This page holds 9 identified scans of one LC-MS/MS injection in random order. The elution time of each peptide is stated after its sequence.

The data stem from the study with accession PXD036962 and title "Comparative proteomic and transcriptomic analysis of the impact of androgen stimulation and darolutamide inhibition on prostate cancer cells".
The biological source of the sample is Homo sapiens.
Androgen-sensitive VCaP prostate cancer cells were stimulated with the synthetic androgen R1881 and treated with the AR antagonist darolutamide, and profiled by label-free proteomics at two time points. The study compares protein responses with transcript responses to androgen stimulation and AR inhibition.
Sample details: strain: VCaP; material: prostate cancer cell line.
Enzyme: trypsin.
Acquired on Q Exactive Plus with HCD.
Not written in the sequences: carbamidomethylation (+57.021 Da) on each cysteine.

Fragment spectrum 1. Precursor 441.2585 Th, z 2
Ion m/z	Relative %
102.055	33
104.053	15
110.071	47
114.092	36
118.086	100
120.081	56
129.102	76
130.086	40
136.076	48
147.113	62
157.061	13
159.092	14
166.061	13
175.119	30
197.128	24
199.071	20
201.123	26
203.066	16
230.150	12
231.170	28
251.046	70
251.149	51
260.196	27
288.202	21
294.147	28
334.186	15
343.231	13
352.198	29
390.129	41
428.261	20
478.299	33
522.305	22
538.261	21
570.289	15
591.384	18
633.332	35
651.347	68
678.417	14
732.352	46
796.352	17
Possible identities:
1. IHTVAELV (confidence 99%)
Peak labels: 118.086 -> y1 | 651.347 -> b6 | 251.149 -> b2 | 110.071 -> imm. H | 633.332 -> b6-H2O | 102.055 -> imm. E | 352.198 -> b3 | 231.170 -> y2 | 522.305 -> b5 | 334.186 -> b3-H2O
Retention time: 58.7 min

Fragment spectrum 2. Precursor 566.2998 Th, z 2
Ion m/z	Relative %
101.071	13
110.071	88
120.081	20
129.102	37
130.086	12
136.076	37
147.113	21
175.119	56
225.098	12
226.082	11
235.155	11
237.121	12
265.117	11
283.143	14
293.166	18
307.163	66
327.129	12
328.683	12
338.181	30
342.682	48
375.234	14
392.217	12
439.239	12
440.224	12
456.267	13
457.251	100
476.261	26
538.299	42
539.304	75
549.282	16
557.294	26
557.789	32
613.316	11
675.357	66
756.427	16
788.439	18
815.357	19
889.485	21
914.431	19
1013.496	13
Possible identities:
1. QNTIHYTVR (confidence 99%)
Peak labels: 110.071 -> imm. H | 675.357 -> y5 | 175.119 -> y1 | 538.299 -> y4 | 136.076 -> imm. Y | 557.789 -> p-NH3 2+ | 338.181 -> y5 2+ | 557.294 -> p-H2O 2+ | 889.485 -> y7 | 788.439 -> y6 | 375.234 -> y3 | 101.071 -> a1 | 237.121 -> internal YT-CO | 327.129 -> b3-NH3 | 225.098 -> b2-H2O | 226.082 -> b2-NH3 | 265.117 -> internal YT
Retention time: 29.1 min

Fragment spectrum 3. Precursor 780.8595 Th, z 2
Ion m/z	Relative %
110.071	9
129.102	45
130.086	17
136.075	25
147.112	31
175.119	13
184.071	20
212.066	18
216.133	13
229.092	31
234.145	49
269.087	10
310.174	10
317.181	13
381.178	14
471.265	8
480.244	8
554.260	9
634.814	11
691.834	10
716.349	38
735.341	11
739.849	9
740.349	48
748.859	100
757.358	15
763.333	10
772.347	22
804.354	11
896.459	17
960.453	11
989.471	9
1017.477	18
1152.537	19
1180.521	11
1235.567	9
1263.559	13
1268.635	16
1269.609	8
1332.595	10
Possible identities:
1. NNGSLDRPYYM[Oxidation]SK (confidence 99%)
Peak labels: 748.859 -> p-CH4SO 2+ | 234.145 -> y2 | 129.102 -> y1-H2O | 229.092 -> b2 | 147.112 -> y1 | 136.075 -> imm. Y | 772.347 -> p-NH3 2+ | 1152.537 -> a10 | 212.066 -> b2-NH3 | 1017.477 -> b9 | 130.086 -> y1-NH3 | 896.459 -> y7-CH4SO | 757.358 -> b7 | 381.178 -> y3 | 216.133 -> y2-H2O | 317.181 -> y3-CH4SO | 1180.521 -> b10 | 960.453 -> y7 | 804.354 -> y6 | 269.087 -> b3-NH3 | 989.471 -> a9 | 480.244 -> y4-CH4SO
Retention time: 29.9 min

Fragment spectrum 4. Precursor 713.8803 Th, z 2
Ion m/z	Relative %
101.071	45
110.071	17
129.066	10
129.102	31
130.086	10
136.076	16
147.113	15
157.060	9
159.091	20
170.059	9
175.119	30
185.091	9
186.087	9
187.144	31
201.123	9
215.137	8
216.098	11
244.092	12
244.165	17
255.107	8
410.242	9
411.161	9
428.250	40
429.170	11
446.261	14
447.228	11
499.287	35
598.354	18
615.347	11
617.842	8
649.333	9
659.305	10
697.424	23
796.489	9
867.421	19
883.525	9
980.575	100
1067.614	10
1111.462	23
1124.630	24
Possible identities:
1. SSQGSPSVVVAPSPK (confidence 99%)
Peak labels: 980.575 -> y10 | 101.071 -> imm. Q | 428.250 -> y4 | 499.287 -> y5 | 129.102 -> y1-H2O | 1124.630 -> y12 | 697.424 -> y7 | 598.354 -> y6 | 244.165 -> y2 | 147.113 -> y1 | 429.170 -> b5-H2O | 216.098 -> internal SQ | 130.086 -> y1-NH3 | 1067.614 -> y11 | 410.242 -> y4-H2O | 185.091 -> internal SP | 186.087 -> internal QG | 883.525 -> y9 | 796.489 -> y8 | 157.060 -> b2-H2O | 617.842 -> y13-H2O 2+
Retention time: 37.6 min

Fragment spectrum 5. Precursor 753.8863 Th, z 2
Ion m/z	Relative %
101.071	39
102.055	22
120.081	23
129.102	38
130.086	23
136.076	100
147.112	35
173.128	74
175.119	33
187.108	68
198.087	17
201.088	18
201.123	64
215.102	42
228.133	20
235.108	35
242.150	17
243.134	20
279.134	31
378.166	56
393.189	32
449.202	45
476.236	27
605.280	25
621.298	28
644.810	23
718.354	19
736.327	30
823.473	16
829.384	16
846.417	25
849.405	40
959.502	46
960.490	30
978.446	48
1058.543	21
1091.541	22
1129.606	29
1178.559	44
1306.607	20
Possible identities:
1. DVYAVLQLEAEEK (confidence 99%)
Peak labels: 136.076 -> imm. Y | 187.108 -> a2 | 378.166 -> b3 | 959.502 -> y8 | 449.202 -> b4 | 215.102 -> b2 | 101.071 -> imm. Q | 129.102 -> y1-H2O | 147.112 -> y1 | 235.108 -> internal YA | 1129.606 -> y10 | 476.236 -> y4 | 605.280 -> y5 | 846.417 -> y7 | 130.086 -> y1-NH3 | 102.055 -> imm. E | 243.134 -> internal LE | 718.354 -> y6 | 201.088 -> internal EA | 242.150 -> internal LQ | 829.384 -> y7-NH3
Another precursor seems to contribute: TVQSLEIDLDSMR/2 at m/z 753.88, with 175.119 -> y1 | 201.123 -> b2 | 393.189 -> y3 | 621.298 -> y5 | 736.327 -> y6 | 1091.541 -> y9
Retention time: 74.1 min

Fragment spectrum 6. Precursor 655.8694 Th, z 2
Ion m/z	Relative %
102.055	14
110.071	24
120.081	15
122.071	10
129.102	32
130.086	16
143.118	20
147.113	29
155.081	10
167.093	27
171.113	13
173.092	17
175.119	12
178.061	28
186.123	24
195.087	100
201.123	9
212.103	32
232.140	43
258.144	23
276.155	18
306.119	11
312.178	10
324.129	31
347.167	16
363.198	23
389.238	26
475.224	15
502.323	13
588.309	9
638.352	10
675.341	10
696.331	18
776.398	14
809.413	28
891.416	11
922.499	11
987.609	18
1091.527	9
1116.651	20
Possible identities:
1. GHETSALLILEK (confidence 99%)
Peak labels: 195.087 -> b2 | 129.102 -> y1-H2O | 324.129 -> b3 | 147.113 -> y1 | 809.413 -> b8 | 167.093 -> a2 | 389.238 -> y3 | 110.071 -> imm. H | 258.144 -> y2-H2O | 1116.651 -> y10 | 696.331 -> b7 | 987.609 -> y9 | 276.155 -> y2 | 130.086 -> y1-NH3 | 102.055 -> imm. E | 502.323 -> y4 | 306.119 -> b3-H2O | 922.499 -> b9
Retention time: 59.4 min

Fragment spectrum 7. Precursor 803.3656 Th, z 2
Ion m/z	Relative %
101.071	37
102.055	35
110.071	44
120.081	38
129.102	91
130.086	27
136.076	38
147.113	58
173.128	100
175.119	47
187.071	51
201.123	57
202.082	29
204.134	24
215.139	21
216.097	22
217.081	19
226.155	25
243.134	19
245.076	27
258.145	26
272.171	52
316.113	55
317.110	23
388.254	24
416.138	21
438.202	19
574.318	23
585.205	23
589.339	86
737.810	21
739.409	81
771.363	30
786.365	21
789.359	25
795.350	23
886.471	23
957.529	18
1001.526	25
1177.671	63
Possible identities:
1. NSDMHLLDLESM[Oxidation]GK (confidence 99%)
Peak labels: 129.102 -> y1-H2O | 147.113 -> y1 | 110.071 -> imm. H | 102.055 -> imm. E | 771.363 -> p-CH4SO 2+ | 202.082 -> b2 | 130.086 -> y1-NH3 | 204.134 -> y2 | 795.350 -> y7 | 585.205 -> b5 | 317.110 -> b3 | 438.202 -> y4 | 957.529 -> y9-CH4SO
Retention time: 56.9 min

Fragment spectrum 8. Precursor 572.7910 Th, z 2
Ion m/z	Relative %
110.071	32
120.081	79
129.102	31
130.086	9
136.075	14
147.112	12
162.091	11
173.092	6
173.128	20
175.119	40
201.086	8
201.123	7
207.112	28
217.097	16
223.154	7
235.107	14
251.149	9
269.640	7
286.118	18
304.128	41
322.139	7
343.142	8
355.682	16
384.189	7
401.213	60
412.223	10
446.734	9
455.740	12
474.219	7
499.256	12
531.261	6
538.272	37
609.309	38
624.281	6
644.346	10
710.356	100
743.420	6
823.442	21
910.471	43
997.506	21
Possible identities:
1. FSSITAHPER (confidence 99%)
Peak labels: 710.356 -> y6 | 120.081 -> imm. F | 401.213 -> y3 | 910.471 -> y8 | 304.128 -> b3-H2O | 175.119 -> y1 | 609.309 -> y5 | 538.272 -> y4 | 110.071 -> imm. H | 207.112 -> a2 | 997.506 -> y9 | 823.442 -> y7 | 173.128 -> internal SI-CO | 217.097 -> b2-H2O | 355.682 -> y6 2+ | 235.107 -> b2 | 455.740 -> y8 2+ | 499.256 -> y9 2+ | 412.223 -> y7 2+ | 446.734 -> y8-H2O 2+ | 201.123 -> internal SI | 384.189 -> y3-NH3 | 322.139 -> b3 | 173.092 -> internal TA
Retention time: 29.1 min

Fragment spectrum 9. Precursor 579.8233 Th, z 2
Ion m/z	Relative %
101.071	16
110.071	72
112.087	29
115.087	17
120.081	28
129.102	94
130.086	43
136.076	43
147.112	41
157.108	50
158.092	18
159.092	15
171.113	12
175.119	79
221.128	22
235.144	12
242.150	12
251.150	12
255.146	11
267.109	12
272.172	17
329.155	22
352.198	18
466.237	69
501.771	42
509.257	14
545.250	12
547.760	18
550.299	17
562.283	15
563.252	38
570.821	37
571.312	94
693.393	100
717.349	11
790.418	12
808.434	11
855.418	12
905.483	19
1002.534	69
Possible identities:
1. RPPDLGGPPPR (confidence 99%)
Peak labels: 571.312 -> p-NH3 2+ | 175.119 -> y1 | 466.237 -> b4 | 1002.534 -> y10 | 157.108 -> y1-H2O | 501.771 -> y10 2+ | 570.821 -> p-H2O 2+ | 112.087 -> imm. R-NH3 | 905.483 -> y9 | 352.198 -> y3-NH3 | 158.092 -> y1-NH3 | 272.172 -> y2 | 790.418 -> b8 | 171.113 -> internal LG | 255.146 -> y2-NH3 | 808.434 -> y8
Retention time: 29.3 min